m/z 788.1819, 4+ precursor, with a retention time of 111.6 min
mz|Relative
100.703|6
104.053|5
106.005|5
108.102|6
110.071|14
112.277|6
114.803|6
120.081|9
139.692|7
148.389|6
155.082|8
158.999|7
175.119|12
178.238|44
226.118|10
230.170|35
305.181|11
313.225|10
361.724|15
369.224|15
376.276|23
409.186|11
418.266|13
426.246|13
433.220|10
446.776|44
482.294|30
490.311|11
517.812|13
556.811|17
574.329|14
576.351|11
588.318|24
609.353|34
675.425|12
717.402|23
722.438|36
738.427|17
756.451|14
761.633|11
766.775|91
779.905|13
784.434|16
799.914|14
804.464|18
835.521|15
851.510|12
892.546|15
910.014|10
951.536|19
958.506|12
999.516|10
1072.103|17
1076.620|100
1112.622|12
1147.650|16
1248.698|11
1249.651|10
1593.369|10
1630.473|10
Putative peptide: (tmt)-HELLLGAAGSGPGAGQQQTAPGALLQAGPPR
Certainty: strong
Modifications: a TMT 6/10/11-plex tag on the N-terminus
Calculated mass: 3148.6944 Da
Intensity explained: 48%
Observed mass: 3148.698 Da
Peaks accounted for: Imm-H 110.071; internal-GP 155.082; y1 175.119; internal-PGA 226.118; tag ion 230.170; b3²⁺ 305.181; b4²⁺ 361.724; y3 369.224; b5²⁺ 418.266; y4 426.246; b6²⁺ 446.776; b7²⁺ 482.294; b8²⁺ 517.812; y12²⁺ 574.329; b3 609.353; b4 722.438; y7 738.427; b5 835.521; y8 851.510; b6 892.546; y11 1076.620; y12 1147.650; y13 1248.698

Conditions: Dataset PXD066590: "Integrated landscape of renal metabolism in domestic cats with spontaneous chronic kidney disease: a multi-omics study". The origin of the sample is Felis catus. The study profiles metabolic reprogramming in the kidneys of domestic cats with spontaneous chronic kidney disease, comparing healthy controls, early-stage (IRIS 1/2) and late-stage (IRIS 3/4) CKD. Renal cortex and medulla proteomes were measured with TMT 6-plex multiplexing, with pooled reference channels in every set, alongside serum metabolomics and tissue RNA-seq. Sample details: material: kidney medulla. The digesting enzyme was trypsin. These spectra were measured on Orbitrap Fusion Lumos.